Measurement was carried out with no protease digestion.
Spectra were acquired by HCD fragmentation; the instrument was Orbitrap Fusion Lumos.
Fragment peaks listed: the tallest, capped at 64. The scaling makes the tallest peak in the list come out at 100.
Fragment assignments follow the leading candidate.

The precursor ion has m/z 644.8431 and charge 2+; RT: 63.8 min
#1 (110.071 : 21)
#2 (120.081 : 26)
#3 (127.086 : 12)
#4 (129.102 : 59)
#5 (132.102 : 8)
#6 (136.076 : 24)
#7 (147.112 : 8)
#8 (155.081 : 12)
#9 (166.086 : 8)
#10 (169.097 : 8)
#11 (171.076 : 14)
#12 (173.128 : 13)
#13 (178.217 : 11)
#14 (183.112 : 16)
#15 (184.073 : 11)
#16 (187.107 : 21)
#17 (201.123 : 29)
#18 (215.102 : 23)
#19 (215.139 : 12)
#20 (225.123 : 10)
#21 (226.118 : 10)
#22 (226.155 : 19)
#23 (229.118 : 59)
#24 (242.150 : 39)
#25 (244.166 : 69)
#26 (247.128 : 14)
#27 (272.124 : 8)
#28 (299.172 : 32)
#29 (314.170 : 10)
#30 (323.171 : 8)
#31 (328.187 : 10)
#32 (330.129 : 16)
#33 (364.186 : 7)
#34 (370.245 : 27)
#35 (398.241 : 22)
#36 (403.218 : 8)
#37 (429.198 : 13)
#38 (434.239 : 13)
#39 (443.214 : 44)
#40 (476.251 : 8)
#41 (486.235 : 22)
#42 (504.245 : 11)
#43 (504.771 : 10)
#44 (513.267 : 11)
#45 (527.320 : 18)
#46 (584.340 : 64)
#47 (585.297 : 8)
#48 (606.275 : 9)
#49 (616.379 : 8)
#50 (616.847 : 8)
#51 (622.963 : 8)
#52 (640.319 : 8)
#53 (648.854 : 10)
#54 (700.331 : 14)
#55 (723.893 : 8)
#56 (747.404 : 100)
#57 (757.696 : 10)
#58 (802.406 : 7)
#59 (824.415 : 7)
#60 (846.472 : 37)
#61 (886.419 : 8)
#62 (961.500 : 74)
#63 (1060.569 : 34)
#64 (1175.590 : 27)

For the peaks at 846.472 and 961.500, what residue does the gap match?
The two peaks differ by 115.028; this matches aspartate (D), residue mass 115.027.

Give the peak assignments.
147.112 [y1]; 244.166 [y2]; 527.320 [y5]; 584.340 [y6]; 747.404 [y7]; 846.472 [y8]; 961.500 [y9]; 1060.569 [y10]; 1175.590 [y11]; 229.118 [b2]; 328.187 [b3]; 443.214 [b4]; 129.102 [y1-H2O]; 226.155 [y2-H2O]; 201.123 [a2]; 127.086 [int GP-CO]; 155.081 [int GP]; 169.097 [int SV-H2O]; 187.107 [int SV]; 215.102 [int DV]; 314.170 [int VDV]; 330.129 [int DVD]; 429.198 [int DVDV]; 136.076 [imm Y]

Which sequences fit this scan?
LDVDVYGPSVPK 99%